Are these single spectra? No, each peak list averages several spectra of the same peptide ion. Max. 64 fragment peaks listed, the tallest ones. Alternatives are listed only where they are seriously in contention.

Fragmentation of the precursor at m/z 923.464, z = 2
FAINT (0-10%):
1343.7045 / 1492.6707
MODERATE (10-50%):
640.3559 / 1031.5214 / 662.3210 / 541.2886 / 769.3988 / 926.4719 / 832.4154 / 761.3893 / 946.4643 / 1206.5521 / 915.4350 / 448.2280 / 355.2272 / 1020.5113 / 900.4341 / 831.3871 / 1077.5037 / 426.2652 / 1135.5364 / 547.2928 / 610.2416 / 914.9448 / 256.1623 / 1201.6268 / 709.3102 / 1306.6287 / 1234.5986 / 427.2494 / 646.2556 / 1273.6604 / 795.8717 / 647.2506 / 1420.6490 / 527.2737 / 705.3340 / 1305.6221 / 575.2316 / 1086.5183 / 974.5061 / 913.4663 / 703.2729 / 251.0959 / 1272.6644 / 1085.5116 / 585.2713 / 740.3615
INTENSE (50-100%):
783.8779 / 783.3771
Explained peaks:
y3+	448.23
y4+	547.29
y5+	662.32
y6+	761.39
y7+	832.42
y8+	946.46
y9+	1077.50
y10+	1206.55
y11+	1305.62
y12+	1420.65
y14++	795.87
y15++	831.39
b3+	256.16
b4+	355.23
b5+	426.27
b6+	541.29
b7+	640.36
b8+	769.40
b9+	900.43
b11+	1085.51
parent-NH3++	914.94
int. VDVL	427.25
parent-NH3++ iso1	915.44
b11+ iso1	1086.52
y11+ iso1	1306.63
Matches:
1) ALAVADVEMNAVDVLC(+57.02)R 99%
PTMs: carbamidomethylation on C16; Formula: C77H132N22O26S2; Calculated mass: 1844.9125 Da; Intensity explained: 54%; Order taken from the database: A1-L2, L15-R17

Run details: Biological source: Zea mays. The spectra were recorded with CID fragmentation.